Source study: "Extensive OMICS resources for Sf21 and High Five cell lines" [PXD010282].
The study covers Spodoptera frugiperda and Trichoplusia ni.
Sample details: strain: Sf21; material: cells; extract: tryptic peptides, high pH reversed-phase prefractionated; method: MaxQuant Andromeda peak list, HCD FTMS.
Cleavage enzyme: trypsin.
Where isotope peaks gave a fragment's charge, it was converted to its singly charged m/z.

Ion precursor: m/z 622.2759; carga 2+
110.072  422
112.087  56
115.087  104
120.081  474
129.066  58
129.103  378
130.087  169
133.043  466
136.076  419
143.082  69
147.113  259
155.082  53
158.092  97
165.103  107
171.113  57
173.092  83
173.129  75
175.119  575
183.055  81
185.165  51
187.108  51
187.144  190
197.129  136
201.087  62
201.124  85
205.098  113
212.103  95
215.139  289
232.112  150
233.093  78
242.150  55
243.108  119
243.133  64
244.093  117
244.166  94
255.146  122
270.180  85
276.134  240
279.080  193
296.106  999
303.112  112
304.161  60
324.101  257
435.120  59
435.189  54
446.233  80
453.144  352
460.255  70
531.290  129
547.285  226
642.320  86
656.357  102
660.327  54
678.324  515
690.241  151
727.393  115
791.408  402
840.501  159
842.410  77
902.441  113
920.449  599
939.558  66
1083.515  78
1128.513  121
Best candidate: C(cam)YEIMTAAER - confident, 99%
Modifications: carbamidomethylation on C1 | Theoretical neutral mass: 1242.5373 Da | Precursor mass error: -0.0 ppm | Backbone bonds with an ion: 8 of 9 | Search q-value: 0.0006 | Order taken from the database: none
Explained peaks: a2 296.11; y8 920.45; y1 175.12; y6 678.32; a1 133.04; immonium Y 136.08; y7 791.41; b3 453.14; int(EI-CO) 215.14; b2 324.10; y5 547.29; y8-H2O 902.44; int(AA-CO) 115.09; y1-NH3 158.09; int(TA) 173.09; y4 446.23; int(MT) 233.09; y9 1083.52; int(AA) 143.08; int(EI) 243.13; int(AE) 201.09; y2 304.16; immonium R-NH3 112.09; int(TA-H2O) 155.08